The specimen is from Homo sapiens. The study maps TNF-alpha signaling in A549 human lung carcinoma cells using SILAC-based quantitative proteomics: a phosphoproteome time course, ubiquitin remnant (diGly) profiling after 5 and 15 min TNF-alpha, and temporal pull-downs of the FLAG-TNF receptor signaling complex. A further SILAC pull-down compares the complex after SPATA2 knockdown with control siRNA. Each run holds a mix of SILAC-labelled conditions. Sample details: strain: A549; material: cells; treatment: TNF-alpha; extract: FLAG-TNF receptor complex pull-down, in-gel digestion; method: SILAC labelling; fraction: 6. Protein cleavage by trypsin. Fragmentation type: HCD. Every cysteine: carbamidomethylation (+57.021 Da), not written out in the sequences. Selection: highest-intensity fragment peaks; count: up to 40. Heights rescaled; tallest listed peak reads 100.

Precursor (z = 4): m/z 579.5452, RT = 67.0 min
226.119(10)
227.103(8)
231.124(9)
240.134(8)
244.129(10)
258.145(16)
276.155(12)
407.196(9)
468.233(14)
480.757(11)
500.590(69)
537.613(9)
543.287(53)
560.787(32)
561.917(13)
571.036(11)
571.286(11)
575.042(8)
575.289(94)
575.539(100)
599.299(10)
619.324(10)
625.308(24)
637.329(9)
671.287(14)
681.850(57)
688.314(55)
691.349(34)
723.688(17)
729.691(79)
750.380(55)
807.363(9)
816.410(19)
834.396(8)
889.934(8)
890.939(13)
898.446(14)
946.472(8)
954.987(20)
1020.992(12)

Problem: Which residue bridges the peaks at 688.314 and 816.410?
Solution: Between the peaks lies a gap of 128.096, matching lysine (K), for which the residue mass is 128.095.

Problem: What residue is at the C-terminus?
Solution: Lysine (K)

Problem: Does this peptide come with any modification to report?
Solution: No.

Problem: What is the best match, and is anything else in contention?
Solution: KDSELDKHLESRVEEIMEK
Certainty: 0.99

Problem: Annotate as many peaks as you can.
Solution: y2 276.155; y3 407.196; y9++ 560.787; y10++ 625.308; y11++ 681.850; y12++ 750.380; y12+++ 500.590; y13+++ 543.287; y15+++ 619.324; y17+++ 691.349; y18+++ 729.691; b2 244.129; b6 688.314; b7 816.410; b15++ 898.446; b15+++ 599.299; b16++ 954.987; b18+++ 723.688; y2-H2O 258.145; b2-H2O 226.119; b2-NH3 227.103; b6-NH3 671.287; b8-H2O++ 468.233; b15-NH3++ 889.934; b16-NH3++ 946.472; parent-H2O++++ 575.042; parent-NH3++++ 575.289; parent-NH3++++ isotope 575.539

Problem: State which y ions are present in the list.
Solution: y2, y3, y9, y10, y11, y12, y13, y15, y17 and y18.

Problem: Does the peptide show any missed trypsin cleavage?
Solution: 3, namely after K1, K7 and R12.